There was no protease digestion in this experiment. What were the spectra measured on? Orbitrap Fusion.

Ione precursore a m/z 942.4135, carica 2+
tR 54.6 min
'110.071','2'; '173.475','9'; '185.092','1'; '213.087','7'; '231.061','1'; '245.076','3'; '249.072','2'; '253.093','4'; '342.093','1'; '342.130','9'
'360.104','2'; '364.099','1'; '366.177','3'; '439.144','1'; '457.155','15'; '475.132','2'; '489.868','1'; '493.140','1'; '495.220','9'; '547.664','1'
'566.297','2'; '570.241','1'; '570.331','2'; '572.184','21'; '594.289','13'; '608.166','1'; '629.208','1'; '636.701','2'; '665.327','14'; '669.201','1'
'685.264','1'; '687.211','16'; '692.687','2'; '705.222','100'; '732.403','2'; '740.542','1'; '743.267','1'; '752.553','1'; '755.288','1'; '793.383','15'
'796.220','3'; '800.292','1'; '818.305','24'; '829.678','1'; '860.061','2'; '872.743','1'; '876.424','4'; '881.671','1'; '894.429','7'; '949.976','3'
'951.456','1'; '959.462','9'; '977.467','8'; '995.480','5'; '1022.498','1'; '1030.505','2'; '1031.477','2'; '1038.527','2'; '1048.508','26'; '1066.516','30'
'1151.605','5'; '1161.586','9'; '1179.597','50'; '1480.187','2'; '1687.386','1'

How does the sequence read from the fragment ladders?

The precursor is at m/z 942.4135, its charge is 2+, and its neutral mass is 1882.812 Da.

y series, read from the C-terminus, beginning at water plus a proton (19.018):
y2 249.072: +230.054 = a gap consistent with D + D
y3 364.099: +115.027 = D
y4 493.140: +129.041 = E
y5 608.166: +115.026 = D
y6 705.222: +97.056 = P
y7 818.305: +113.083 = L/I
End of the y ladder to MH+: 1065.51 = a gap that this step does not resolve

The b ladder begins at 1.007 (a proton) and is read from the N-terminus:
b2 253.093: +252.086 = possibly D + H
b3 366.177: +113.084 = L/I
b4 495.220: +129.043 = E
b5 594.289: +99.069 = V
b6 665.327: +71.038 = A
b7 793.383: +128.056 = Q
b8 894.429: +101.046 = T
b9 995.480: +101.051 = T
b10 1066.516: +71.036 = A
b11 1179.597: +113.081 = L/I

What the steps support is [252.086 Da]LEVAQTTALPDED[230.054 Da]; they leave the rest open. Leu and Ile weigh the same, so both are written L.

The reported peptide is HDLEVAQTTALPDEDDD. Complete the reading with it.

252.086: HD, 252.086 by calculation
230.054: DD, 230.054 by calculation
Peptide mass: 1882.807 Da (calculated).

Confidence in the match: confident
Identified fragments: 110.071 is Imm-H; 185.092 is internal PD-CO; 213.087 is internal PD; 231.061 is y2-H2O; 245.076 is internal DE; 249.072 is y2; 253.093 is b2; 342.093 is internal DED-H2O; 342.130 is internal PDE; 360.104 is internal DED; 364.099 is y3; 366.177 is b3; 457.155 is internal PDED; 475.132 is y4-H2O; 493.140 is y4; 495.220 is b4; 566.297 is a5; 572.184 is internal PDEDD; 594.289 is b5; 608.166 is y5; 665.327 is b6; 687.211 is y6-H2O; 705.222 is y6; 793.383 is b7; 800.292 is y7-H2O; 818.305 is y7; 876.424 is b8-H2O; 894.429 is b8; 977.467 is b9-H2O; 995.480 is b9; 1038.527 is a10; 1048.508 is b10-H2O; 1066.516 is b10; 1151.605 is a11; 1161.586 is b11-H2O; 1179.597 is b11